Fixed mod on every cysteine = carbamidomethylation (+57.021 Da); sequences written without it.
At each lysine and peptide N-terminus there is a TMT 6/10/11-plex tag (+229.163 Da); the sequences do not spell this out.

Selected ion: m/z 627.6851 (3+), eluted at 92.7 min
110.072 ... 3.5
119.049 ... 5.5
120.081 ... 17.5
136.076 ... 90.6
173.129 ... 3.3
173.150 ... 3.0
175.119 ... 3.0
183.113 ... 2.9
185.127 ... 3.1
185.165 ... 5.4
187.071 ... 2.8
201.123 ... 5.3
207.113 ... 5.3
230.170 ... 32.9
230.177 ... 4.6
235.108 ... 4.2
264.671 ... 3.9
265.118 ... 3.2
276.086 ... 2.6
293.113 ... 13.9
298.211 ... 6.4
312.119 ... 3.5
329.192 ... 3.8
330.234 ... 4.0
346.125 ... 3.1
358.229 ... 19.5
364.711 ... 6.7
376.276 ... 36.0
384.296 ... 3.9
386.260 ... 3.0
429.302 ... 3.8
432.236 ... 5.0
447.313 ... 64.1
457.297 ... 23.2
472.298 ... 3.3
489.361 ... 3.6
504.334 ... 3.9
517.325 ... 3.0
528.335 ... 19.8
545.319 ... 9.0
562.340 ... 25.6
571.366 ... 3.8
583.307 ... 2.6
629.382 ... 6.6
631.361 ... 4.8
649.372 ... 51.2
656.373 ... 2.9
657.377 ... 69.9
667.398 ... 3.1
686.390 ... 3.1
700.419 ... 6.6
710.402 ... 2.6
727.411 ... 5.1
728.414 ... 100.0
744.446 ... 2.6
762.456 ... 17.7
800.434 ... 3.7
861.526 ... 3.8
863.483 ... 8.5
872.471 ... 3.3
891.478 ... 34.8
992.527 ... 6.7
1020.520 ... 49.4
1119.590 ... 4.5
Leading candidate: QVAEAYEVLSDAK - 0.99
PTMs: only the fixed ones | Theoretical neutral mass: 1880.0297 Da | Precursor error: +2.0 ppm | Share of listed intensity explained: 84% | Bonds covered: 12 of 12 | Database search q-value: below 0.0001 | Stretches of unproven order: none
Assigned peaks:
110.072 ... 3.5 <none>
119.049 ... 5.5 <none>
120.081 ... 17.5 <none>
136.076 ... 90.6 <imm. Y>
173.129 ... 3.3 <LS-CO internal>
173.150 ... 3.0 <none>
175.119 ... 3.0 <none>
183.113 ... 2.9 <LS-H2O internal>
185.127 ... 3.1 <none>
185.165 ... 5.4 <none>
187.071 ... 2.8 <DA internal>
201.123 ... 5.3 <LS internal>
207.113 ... 5.3 <AY-CO internal>
230.170 ... 32.9 <tag ion>
230.177 ... 4.6 <none>
235.108 ... 4.2 <AY internal>
264.671 ... 3.9 <none>
265.118 ... 3.2 <YE-CO internal>
276.086 ... 2.6 <none>
293.113 ... 13.9 <YE internal>
298.211 ... 6.4 <none>
312.119 ... 3.5 <none>
329.192 ... 3.8 <none>
330.234 ... 4.0 <a(1)>
346.125 ... 3.1 <none>
358.229 ... 19.5 <b(1)>
364.711 ... 6.7 <none>
376.276 ... 36.0 <y(1)>
384.296 ... 3.9 <none>
386.260 ... 3.0 <none>
429.302 ... 3.8 <a(2)>
432.236 ... 5.0 <none>
447.313 ... 64.1 <y(2)>
457.297 ... 23.2 <b(2)>
472.298 ... 3.3 <none>
489.361 ... 3.6 <none>
504.334 ... 3.9 <none>
517.325 ... 3.0 <none>
528.335 ... 19.8 <b(3)>
545.319 ... 9.0 <none>
562.340 ... 25.6 <y(3)>
571.366 ... 3.8 <none>
583.307 ... 2.6 <none>
629.382 ... 6.6 <a(4)>
631.361 ... 4.8 <y(4)-H2O>
649.372 ... 51.2 <y(4)>
656.373 ... 2.9 <none>
657.377 ... 69.9 <b(4)>
667.398 ... 3.1 <none>
686.390 ... 3.1 <none>
700.419 ... 6.6 <a(5)>
710.402 ... 2.6 <b(5)-H2O>
727.411 ... 5.1 <none>
728.414 ... 100.0 <b(5)>
744.446 ... 2.6 <y(5)-H2O>
762.456 ... 17.7 <y(5)>
800.434 ... 3.7 <none>
861.526 ... 3.8 <y(6)>
863.483 ... 8.5 <a(6)>
872.471 ... 3.3 <none>
891.478 ... 34.8 <b(6)>
992.527 ... 6.7 <a(7)>
1020.520 ... 49.4 <b(7)>
1119.590 ... 4.5 <b(8)>

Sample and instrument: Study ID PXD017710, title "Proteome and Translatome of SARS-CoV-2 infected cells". The specimen is from Homo sapiens. Sample details: run type: fraction series; material: cells; fraction: 3. Digestion was done with trypsin. Fragment spectra were generated by HCD and measured on Q Exactive HF.